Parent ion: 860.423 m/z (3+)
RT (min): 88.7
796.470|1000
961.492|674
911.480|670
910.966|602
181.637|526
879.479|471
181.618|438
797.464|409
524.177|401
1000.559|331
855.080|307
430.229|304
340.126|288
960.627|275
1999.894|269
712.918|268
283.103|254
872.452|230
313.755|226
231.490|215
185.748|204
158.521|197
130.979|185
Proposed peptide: QGGGGDSVTPVSLNYM[Oxidation]GFPLRPGEK - weak, 60%
Neutral mass: 2578.247 Da
Explained peaks: 283.103: b4-NH3 | 340.126: b5-NH3 | 430.229: y4 | 796.470: y7 | 910.966: y16²⁺ | 961.492: y17²⁺ | 1000.559: y9

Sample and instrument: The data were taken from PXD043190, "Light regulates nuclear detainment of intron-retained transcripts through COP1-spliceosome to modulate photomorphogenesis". Organism of origin: Arabidopsis thaliana. Conditions of this sample: genotype: DCS3 overexpression (HA tag); treatment: immunoprecipitation bait DCS3 (HA tag). Proteins were digested with trypsin. Tandem mass spectra were obtained on Orbitrap Fusion by means of HCD fragmentation.